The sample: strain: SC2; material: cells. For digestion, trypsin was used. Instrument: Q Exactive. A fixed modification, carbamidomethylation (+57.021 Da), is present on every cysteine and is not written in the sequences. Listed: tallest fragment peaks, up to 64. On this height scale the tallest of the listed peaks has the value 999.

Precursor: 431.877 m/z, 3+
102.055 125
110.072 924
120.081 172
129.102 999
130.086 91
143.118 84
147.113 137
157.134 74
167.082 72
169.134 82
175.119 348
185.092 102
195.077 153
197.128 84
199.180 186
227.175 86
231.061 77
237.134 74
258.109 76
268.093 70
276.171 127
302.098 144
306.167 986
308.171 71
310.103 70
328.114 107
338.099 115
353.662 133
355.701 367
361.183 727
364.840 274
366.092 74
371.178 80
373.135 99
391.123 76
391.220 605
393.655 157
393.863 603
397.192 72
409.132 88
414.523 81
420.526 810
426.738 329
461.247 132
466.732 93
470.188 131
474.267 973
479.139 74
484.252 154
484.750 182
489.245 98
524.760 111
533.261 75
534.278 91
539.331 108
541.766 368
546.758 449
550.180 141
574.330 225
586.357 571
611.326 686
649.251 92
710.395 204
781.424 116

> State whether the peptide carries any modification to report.
Modifications to report: none.

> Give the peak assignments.
y1 +R: 175.119
y3 +GE: 361.183
y4 +L: 474.267
y5 +H: 611.326
y5^2+: 306.167
y6 +V: 710.395
y6^2+: 355.701
y7^2+ +A: 391.220
y8^2+ +A: 426.738
y9^2+ +D: 484.252
y10^2+ +D: 541.766
y11^3+ +P: 393.863
b2-17: 195.077
b3-17: 310.103
int. DD: 231.061
int. VH: 237.134
int. DAA: 258.109
int. DDA: 302.098
int. AVH: 308.171
int. PDD: 328.114
int. DDAA: 373.135
int. PDDAA: 470.188
imm. E: 102.055
imm. H: 110.072
y9^2+ iso1: 484.750

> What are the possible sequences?
NPDDAAVHLGER (firm)